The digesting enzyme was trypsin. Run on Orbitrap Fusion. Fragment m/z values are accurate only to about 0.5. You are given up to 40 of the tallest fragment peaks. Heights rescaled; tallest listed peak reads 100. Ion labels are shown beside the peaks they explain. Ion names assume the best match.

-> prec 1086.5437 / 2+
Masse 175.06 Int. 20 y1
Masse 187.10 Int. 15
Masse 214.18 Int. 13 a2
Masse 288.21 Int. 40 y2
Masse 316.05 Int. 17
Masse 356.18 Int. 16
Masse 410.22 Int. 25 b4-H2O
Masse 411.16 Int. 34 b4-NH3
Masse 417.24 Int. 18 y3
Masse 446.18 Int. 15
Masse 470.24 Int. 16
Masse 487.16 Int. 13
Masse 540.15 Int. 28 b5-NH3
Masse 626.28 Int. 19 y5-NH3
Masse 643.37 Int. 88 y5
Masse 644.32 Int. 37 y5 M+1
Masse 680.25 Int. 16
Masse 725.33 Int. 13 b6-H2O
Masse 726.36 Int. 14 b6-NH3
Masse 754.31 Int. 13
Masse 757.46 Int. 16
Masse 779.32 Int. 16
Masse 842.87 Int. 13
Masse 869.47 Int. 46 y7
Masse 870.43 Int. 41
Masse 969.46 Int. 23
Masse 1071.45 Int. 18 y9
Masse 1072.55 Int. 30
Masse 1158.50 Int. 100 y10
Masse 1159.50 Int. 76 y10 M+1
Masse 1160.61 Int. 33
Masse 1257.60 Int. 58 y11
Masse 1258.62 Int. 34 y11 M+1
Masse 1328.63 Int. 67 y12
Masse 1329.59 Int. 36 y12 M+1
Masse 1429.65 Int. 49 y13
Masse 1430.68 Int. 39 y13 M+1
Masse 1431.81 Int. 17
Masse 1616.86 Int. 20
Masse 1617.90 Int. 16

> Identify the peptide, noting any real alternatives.
QLADEWTAVSSDLLPEEIR
ID confidence: 99%